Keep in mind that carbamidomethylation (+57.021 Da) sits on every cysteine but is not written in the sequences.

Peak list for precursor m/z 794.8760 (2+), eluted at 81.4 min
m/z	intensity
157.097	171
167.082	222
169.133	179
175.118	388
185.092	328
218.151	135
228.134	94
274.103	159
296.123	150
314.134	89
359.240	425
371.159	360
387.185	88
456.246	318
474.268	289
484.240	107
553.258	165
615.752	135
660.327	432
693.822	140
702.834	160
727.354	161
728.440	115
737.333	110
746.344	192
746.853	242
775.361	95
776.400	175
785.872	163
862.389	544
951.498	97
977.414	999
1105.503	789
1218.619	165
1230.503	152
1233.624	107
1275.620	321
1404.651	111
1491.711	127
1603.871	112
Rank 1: PSEGLKDSDADDIAR
Certainty: confident, 99%
Monoisotopic mass: 1587.7376 Da
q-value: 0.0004
From protein: Succinate--CoA ligase [ADP-forming] subunit beta (sucC, Q1LR71)
Cleavage: one end was not made by the enzyme
Stretches of unproven order: A10-D11, I13-A14
Marked peaks: 157.097 -> a2; 167.082 -> b2-18; 175.118 -> y1; 185.092 -> b2; 274.103 -> int(SEG); 296.123 -> b3-18; 314.134 -> b3; 359.240 -> y3; 371.159 -> b4; 387.185 -> int(SEGL); 456.246 -> a5; 474.268 -> y4; 484.240 -> b5; 553.258 -> y10^2; 615.752 -> b12^2; 660.327 -> y6; 693.822 -> y13-18^2; 702.834 -> y13^2; 727.354 -> b7; 737.333 -> y14-18^2; 746.344 -> y14^2; 775.361 -> y7; 785.872 -> prec-18^2; 862.389 -> y8; 977.414 -> y9; 1105.503 -> y10; 1218.619 -> y11; 1230.503 -> b12; 1275.620 -> y12; 1404.651 -> y13; 1491.711 -> y14

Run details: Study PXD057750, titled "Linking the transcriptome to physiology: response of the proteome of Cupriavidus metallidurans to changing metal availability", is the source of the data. The biological material was derived from Cupriavidus metallidurans CH34. Sample conditions: medium: Tris-buffered mineral salt medium with sodium gluconate. Digested with trypsin. Acquisition: HCD on Orbitrap Exploris 480.